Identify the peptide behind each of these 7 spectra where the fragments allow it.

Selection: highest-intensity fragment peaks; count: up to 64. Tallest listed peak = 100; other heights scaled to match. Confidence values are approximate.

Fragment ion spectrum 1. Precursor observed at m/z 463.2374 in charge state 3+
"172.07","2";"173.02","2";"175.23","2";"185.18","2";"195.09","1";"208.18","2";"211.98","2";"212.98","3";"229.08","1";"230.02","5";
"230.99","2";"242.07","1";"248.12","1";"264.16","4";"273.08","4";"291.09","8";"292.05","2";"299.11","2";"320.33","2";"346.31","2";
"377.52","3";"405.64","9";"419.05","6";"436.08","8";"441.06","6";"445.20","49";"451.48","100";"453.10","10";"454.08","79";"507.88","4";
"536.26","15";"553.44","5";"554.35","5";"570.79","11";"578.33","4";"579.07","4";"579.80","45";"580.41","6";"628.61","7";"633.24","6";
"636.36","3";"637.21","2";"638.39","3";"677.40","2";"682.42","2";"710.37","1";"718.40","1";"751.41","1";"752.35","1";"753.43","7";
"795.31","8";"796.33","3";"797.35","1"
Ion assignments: 264.16 -> y2 +LK(+4), 507.88 -> y8++, 536.26 -> y9++ +G, 579.80 -> y10++ +S, 230.02 -> b2 +DN, 570.79 -> y10-H2O++, 211.98 -> b2-H2O, 212.98 -> b2-NH3
First choice: DNSGM(ox)IDK(+4)NELK(+4)
Conf.: very strong
Other possibilities: none
Molecular formula: C55H86[2H]8N16O23S | Monoisotopic mass: 1386.6901 Da | Bonds covered: 4 of 11 | Residues the ladder does not order: D1-N2, M5-E10, L11-K12

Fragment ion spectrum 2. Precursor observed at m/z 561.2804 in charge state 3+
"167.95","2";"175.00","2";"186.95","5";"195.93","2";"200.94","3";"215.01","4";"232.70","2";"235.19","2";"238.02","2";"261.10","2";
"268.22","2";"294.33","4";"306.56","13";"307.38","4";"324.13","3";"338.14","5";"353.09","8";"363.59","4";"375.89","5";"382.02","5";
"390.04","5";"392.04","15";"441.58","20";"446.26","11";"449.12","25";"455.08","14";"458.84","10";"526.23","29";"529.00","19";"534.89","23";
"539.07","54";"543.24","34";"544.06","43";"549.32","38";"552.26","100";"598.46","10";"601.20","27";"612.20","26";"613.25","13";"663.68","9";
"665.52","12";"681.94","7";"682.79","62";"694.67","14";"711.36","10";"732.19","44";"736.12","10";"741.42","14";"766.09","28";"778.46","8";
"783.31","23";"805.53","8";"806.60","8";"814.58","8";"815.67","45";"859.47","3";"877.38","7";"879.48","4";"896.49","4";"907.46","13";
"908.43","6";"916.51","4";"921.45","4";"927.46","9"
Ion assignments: 238.02 -> y2 +GR(+6), 353.09 -> y3 +D, 783.31 -> y7, 549.32 -> y10++ +QSV, 663.68 -> y13++ +GTA, 665.52 -> b13++, 711.36 -> y14-H2O++, 338.14 -> b3-H2O, 441.58 -> y8++ or b9-H2O++
First choice: EILGTAQSVGC(cam)NVDGR(+6)
Conf.: very weak
Other possibilities: none

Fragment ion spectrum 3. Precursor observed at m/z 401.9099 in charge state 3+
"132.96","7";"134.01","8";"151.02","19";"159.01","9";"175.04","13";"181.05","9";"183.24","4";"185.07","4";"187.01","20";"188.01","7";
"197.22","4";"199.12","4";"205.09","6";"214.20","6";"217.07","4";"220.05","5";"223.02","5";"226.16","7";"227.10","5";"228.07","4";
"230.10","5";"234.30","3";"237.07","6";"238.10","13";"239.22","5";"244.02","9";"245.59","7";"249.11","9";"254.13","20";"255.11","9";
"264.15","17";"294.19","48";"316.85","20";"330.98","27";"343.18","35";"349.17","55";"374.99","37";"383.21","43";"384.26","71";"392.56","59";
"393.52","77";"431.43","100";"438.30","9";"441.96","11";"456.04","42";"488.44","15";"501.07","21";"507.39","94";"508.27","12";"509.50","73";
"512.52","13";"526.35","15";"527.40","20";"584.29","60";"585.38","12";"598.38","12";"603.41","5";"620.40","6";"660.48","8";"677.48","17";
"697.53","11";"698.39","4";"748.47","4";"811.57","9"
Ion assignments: 181.05 -> y1 +R(+6), 294.19 -> y2 +L, 197.22 -> y3++ +V, 507.39 -> y4 +N, 620.40 -> y5 +L, 677.48 -> y6 +G, 748.47 -> y7 +A, 374.99 -> y7++, 431.43 -> y8++ +I, 509.50 -> y10++ +GV, 187.01 -> b2 +DA, 244.02 -> b3 +G, 343.18 -> b4 +V, 527.40 -> b6 +IA, 264.15 -> b6++, 584.29 -> b7 +G, 697.53 -> b8 +L, 349.17 -> b8++, 811.57 -> b9 +N, 456.04 -> b10++ +V, 512.52 -> b11++ +L, 603.41 -> y5-NH3, 226.16 -> b3-H2O, 438.30 -> b5-H2O, 159.01 -> a2, 508.27 -> y4 isotope, 585.38 -> b7 isotope, 698.39 -> b8 isotope
First choice: DAGVIAGLNVLR(+6)
Conf.: very strong
Other possibilities: none
Molecular formula: C46[13C]6H92N16O16 | Monoisotopic mass: 1202.7078 Da | Bonds covered: 10 of 11 | Residues the ladder does not order: D1-A2

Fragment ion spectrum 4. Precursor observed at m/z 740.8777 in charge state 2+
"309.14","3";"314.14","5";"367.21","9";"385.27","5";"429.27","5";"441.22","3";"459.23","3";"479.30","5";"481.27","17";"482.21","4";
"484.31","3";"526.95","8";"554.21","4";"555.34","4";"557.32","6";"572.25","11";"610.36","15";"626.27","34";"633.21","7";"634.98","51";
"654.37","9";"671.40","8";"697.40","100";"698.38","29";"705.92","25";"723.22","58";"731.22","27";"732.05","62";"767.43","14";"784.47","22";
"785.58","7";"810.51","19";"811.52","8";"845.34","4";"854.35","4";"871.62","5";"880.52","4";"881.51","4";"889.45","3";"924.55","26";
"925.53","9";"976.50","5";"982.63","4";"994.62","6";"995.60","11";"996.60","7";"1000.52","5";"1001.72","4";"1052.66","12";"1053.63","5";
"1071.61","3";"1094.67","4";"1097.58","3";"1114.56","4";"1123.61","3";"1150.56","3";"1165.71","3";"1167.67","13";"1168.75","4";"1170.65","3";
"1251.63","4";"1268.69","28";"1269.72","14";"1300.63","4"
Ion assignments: 367.21 -> y2 +WR(+6), 481.27 -> y3 +N, 610.36 -> y4 +E, 697.40 -> y5 +S, 810.51 -> y6 +I, 924.55 -> y7 +N, 1052.66 -> y8 +Q, 526.95 -> y8++, 1167.67 -> y9 +D, 1268.69 -> y10 +T, 634.98 -> y10++, 314.14 -> b3 +LVT, 429.27 -> b4 +D, 557.32 -> b5 +Q, 671.40 -> b6 +N, 784.47 -> b7 +I, 871.62 -> b8 +S, 1000.52 -> b9 +E, 1114.56 -> b10 +N, 1300.63 -> b11 +W, 1150.56 -> y9-NH3, 1251.63 -> y10-NH3, 654.37 -> b6-NH3, 767.43 -> b7-NH3, 982.63 -> b9-H2O, 1097.58 -> b10-NH3, 732.05 -> precursor-H2O++, 482.21 -> y3 isotope, 698.38 -> y5 isotope, 785.58 -> b7 isotope, 811.52 -> y6 isotope, 925.53 -> y7 isotope, 1053.63 -> y8 isotope, 1168.75 -> y9 isotope, 1269.72 -> y10 isotope
First choice: LVTDQNISENWR(+6)
Conf.: very strong
Other possibilities: none
Molecular formula: C57[13C]6H99N19O22 | Monoisotopic mass: 1479.7413 Da | Bonds covered: 10 of 11 | Residues the ladder does not order: L1-V2

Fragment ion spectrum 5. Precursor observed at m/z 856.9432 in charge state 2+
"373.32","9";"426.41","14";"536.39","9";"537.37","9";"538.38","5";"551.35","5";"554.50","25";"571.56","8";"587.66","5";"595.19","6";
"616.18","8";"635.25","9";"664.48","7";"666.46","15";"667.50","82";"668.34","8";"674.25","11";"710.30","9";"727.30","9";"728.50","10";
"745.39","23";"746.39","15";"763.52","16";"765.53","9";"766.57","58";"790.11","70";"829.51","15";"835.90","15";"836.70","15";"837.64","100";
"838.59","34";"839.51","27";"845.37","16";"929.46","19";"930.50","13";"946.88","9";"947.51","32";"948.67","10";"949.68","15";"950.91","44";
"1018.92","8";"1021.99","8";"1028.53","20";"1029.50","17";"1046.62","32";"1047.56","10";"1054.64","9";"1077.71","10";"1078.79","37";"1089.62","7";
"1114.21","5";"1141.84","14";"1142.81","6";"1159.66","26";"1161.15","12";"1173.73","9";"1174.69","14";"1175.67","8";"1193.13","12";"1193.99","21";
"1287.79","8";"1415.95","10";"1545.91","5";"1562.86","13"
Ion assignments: 426.41 -> y3 +QFK(+4), 554.50 -> y4 +Q, 667.50 -> y5 +L, 766.57 -> y6 +V, 837.64 -> y7 +A, 950.91 -> y8 +L, 1078.79 -> y10 +GA, 635.25 -> b5, 763.52 -> b7 +GA, 947.51 -> b9 +LA, 1046.62 -> b10 +V, 1159.66 -> b11 +L, 1287.79 -> b12 +Q, 1562.86 -> b14 +QF, 536.39 -> y4-H2O, 537.37 -> y4-NH3, 373.32 -> b3-H2O, 745.39 -> b7-H2O, 929.46 -> b9-H2O, 1028.53 -> b10-H2O, 1545.91 -> b14-NH3, 664.48 -> a6, 668.34 -> y5 isotope, 838.59 -> y7 isotope, 948.67 -> b9 isotope, 1029.50 -> b10-H2O isotope, 1047.56 -> b10 isotope
First choice: EFNEDGALAVLQQFK(+4)
Conf.: very strong
Other possibilities: none
Molecular formula: C77H113[2H]4N19O25 | Monoisotopic mass: 1711.8719 Da | Bonds covered: 8 of 14 | Residues the ladder does not order: E1-D5, G6-A7, Q13-F14

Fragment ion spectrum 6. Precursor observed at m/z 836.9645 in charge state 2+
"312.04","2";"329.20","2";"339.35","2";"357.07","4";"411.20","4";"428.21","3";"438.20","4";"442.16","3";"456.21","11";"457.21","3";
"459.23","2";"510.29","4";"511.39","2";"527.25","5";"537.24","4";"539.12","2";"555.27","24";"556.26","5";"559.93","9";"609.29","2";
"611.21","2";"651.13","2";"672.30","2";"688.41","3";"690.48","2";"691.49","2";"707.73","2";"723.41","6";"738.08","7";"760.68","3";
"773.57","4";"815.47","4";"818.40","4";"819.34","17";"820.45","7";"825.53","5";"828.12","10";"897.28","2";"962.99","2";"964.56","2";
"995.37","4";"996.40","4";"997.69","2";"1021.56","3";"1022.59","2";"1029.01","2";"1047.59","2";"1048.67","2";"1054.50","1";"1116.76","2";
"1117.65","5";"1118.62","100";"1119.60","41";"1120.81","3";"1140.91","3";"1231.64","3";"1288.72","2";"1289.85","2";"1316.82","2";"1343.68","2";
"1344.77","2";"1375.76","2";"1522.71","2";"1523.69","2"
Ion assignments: 1021.56 -> y9, 1118.62 -> y10 +P, 559.93 -> y10++, 1231.64 -> y11 +L, 1288.72 -> y12 +G, 688.41 -> y13++ +S, 738.08 -> y14++ +V, 442.16 -> b5, 555.27 -> b6 +L, 819.34 -> y7-H2O, 537.24 -> b6-H2O, 818.40 -> b9-H2O, 527.25 -> a6, 828.12 -> precursor-H2O++, 556.26 -> b6 isotope, 1119.60 -> y10 isotope
First choice: VVVSGLPPSGSWQDLK(+4)
Conf.: strong
Other possibilities: none
Molecular formula: C76H117[2H]4N19O23 | Monoisotopic mass: 1671.9134 Da | Bonds covered: 6 of 15 | Residues the ladder does not order: P8-K16

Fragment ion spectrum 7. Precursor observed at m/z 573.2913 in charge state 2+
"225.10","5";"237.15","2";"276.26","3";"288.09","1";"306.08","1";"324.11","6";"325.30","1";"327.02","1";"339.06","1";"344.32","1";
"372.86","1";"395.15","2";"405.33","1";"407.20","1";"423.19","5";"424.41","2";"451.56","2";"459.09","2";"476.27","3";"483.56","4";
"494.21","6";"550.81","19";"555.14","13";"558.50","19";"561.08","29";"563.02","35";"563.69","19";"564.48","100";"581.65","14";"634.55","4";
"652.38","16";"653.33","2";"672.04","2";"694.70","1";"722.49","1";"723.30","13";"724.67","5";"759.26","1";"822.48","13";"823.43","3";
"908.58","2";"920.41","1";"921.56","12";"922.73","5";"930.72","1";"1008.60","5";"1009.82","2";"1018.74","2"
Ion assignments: 652.38 -> y8, 723.30 -> y9 +A, 822.48 -> y10 +V, 921.56 -> y11 +V, 1008.60 -> y12 +S, 225.10 -> b2 +HS, 324.11 -> b3 +V, 423.19 -> b4 +V, 494.21 -> b5 +A, 276.26 -> b6++ +G, 476.27 -> b5-H2O, 564.48 -> precursor-H2O++, 653.33 -> y8 isotope, 823.43 -> y10 isotope, 922.73 -> y11 isotope
First choice: HSVVAGGGGGEGR(+6)
Conf.: very strong
Other possibilities: none
Molecular formula: C39[13C]6H74N18O17 | Monoisotopic mass: 1144.5681 Da | Bonds covered: 6 of 12 | Residues the ladder does not order: G7-R13

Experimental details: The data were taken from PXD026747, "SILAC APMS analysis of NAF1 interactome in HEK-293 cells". The sample derives from Homo sapiens. Peptides were generated by digestion with trypsin. Spectra were acquired on LTQ Orbitrap Elite. MS2 resolution: low (0.5 m/z tolerance).